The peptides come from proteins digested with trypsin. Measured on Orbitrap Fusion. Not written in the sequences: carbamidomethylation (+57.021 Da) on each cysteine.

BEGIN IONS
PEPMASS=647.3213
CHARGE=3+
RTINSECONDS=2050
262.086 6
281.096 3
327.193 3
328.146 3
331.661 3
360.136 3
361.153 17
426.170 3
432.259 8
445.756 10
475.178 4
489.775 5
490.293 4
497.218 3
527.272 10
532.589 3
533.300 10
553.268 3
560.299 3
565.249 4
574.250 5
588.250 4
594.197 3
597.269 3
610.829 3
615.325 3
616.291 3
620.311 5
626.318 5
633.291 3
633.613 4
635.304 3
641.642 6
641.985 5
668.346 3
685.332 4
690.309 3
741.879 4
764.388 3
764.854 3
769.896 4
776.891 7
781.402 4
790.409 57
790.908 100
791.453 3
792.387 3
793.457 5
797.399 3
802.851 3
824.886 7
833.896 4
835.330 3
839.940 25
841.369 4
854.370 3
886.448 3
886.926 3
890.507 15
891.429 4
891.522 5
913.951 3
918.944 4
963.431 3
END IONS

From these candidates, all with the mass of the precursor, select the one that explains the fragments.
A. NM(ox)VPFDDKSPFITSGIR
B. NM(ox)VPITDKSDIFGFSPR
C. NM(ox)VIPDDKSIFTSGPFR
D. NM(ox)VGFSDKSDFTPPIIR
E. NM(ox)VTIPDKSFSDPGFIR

NM(ox)VPFDDKSPFITSGIR, listed as A.

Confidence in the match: confident
Labelled peaks:
262.086  b(2)+
361.153  b(3)+
432.259  y(4)+
445.756  y(8)++
475.178  int(PFDD)
527.272  y(14)+++
533.300  y(5)+
560.299  y(15)+++
565.249  b(10)-H2O++
574.250  b(10)++
588.250  b(5)-NH3+
610.829  y(11)++
641.642  p-NH3+++
668.346  y(12)++
690.309  int(PFDDKS)
741.879  y(13)++
781.402  y(14)-H2O++
790.409  y(14)++
790.908  y(14)++ M+1
793.457  y(7)+
835.330  b(7)+
839.940  y(15)++
890.507  y(8)+
963.431  b(8)+